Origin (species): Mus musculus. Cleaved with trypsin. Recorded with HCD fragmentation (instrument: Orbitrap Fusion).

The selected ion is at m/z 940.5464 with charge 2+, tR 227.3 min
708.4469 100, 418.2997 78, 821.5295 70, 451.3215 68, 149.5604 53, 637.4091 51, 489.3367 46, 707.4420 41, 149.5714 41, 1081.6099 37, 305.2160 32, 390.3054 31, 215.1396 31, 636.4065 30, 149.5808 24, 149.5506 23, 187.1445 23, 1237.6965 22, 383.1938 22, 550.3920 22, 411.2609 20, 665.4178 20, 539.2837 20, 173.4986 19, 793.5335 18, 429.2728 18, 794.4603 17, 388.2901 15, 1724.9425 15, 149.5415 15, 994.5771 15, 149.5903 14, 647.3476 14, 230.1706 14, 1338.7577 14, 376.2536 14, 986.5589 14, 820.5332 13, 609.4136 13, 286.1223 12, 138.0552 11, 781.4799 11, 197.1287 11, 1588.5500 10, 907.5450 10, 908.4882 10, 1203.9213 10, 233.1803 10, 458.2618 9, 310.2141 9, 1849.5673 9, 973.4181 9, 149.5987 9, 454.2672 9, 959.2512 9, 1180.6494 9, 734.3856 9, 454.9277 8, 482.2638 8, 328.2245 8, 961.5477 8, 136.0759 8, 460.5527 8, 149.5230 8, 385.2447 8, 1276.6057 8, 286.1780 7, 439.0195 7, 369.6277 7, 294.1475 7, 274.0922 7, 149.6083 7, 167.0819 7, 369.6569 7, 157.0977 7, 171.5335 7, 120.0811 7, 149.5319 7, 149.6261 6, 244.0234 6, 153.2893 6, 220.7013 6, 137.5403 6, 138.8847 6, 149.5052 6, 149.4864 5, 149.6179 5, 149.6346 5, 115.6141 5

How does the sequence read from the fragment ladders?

Neutral precursor mass: 1879.078 Da, from m/z 940.5464 at charge 2+.

y series (read from the C-terminus; start 19.018, water plus a proton):
y1 451.3215: +432.3037 = K(+304.21)
y2 550.3920: +99.0705 = V
y3 665.4178: +115.0258 = D
y4 794.4603: +129.0425 = E
y5 907.5450: +113.0847 = L/I
y6 994.5771: +87.0321 = S
y7 1081.6099: +87.0328 = S
y ion 1237.6965: +156.0866 = a gap that could be R, or G + V
y ion 1338.7577: +101.0612 = T
What remains between the final y ion and the whole peptide (MH+)? 541.33 = an unassigned stretch

b ladder from the N-terminus, baseline proton = 1.007:
b2 215.1396: +214.1323 = a gap that could be L/I + T
b3 328.2245: +113.0849 = L/I
b4 429.2728: +101.0483 = T

From b 429.2728, y 1338.7577 and the neutral mass: 113.06 = L/I

Together the steps give {214.1323}LTLT{156.0866}SSLEDVK(+304.21), with each open stretch written as its mass. Leu and Ile weigh the same, so both are written L.

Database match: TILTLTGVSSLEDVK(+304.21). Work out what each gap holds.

Gap 214.1323 -> TI (214.132)
Gap 156.0866 -> GV (156.090)
Its calculated mass is 1879.084 Da, and the precursor gives 1879.078.

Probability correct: 99%
Assignments: a2 187.14 | b2-H2O 197.13 | b2 215.14 | whole tag 305.22 | b3-H2O 310.21 | b3 328.22 | b4-H2O 411.26 | b4 429.27 | y1 451.32 | y2 550.39 | y3 665.42 | b8-H2O 781.48 | y4 794.46 | y5 907.55 | y6 994.58 | y7 1081.61 | y9 1237.70 | y10 1338.76